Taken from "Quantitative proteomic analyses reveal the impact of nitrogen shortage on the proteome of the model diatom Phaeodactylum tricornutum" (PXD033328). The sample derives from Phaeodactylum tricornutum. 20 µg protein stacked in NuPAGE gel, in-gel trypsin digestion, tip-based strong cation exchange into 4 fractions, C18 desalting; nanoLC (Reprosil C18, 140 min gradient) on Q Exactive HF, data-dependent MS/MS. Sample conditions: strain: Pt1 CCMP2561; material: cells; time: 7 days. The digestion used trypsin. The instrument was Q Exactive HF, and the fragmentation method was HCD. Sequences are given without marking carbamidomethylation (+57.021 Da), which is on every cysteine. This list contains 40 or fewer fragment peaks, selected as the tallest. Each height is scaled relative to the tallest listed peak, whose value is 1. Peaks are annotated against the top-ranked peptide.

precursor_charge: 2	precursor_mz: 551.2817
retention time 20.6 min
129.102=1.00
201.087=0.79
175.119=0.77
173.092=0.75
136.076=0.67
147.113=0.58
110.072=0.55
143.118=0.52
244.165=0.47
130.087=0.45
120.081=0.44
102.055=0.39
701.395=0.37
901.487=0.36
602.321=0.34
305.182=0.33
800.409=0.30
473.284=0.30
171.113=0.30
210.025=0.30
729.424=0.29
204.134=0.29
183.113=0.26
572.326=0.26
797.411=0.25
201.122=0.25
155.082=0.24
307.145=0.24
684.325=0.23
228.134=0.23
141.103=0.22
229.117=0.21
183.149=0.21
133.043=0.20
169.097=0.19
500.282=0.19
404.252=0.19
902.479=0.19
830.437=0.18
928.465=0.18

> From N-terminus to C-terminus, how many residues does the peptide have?
Residue count: 10.

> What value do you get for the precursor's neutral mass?
It comes to 1100.549 Da, via (m/z − 1.00728) × 2.

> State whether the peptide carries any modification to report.
No.

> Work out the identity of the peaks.
102.06 imm(E), 173.09 a2, 175.12 y1, 201.09 b2, 473.28 y4, 602.32 y5, 701.40 y6, 830.44 y7

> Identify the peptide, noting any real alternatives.
AEAEVEALNR [near certain]

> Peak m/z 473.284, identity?
Identity of m/z 473.284: y4 - the last 4 residues (ALNR), charge 1+.

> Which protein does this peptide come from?
Cytosolic Fe-S cluster assembly factor NUBP1 homolog (PTTT1_LOCUS53760, A0A8J9X8T3), residues 57 to 66.